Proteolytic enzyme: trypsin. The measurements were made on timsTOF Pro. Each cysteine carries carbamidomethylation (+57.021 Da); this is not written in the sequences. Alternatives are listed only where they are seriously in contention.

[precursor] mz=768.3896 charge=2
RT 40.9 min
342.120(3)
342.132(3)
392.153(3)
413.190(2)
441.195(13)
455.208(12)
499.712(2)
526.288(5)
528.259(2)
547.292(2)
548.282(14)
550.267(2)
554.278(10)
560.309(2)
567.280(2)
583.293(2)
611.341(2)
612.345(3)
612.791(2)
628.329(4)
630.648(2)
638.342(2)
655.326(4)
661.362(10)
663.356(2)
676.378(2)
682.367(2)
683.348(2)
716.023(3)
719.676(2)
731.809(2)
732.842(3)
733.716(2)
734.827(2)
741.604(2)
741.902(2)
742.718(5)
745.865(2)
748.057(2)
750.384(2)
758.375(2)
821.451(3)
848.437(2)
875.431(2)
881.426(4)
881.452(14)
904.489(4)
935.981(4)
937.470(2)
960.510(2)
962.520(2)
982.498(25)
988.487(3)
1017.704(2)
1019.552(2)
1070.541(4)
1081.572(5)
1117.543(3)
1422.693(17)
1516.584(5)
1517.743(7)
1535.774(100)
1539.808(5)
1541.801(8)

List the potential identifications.
LPDEVTGYLPFER (almost certain)

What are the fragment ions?
548.282 y4+ | 661.362 y5+ +L | 881.452 y7+ +GY | 982.498 y8+ +T | 1081.572 y9+ +V | 1422.693 y12+ +PDE | 455.208 b4+ | 554.278 b5+ +V | 655.326 b6+ +T | 875.431 b8+ +GY | 988.487 b9+ +L | 526.288 a5+ | 1535.774 parent+ | 342.132 int PDE | 441.195 int PDEV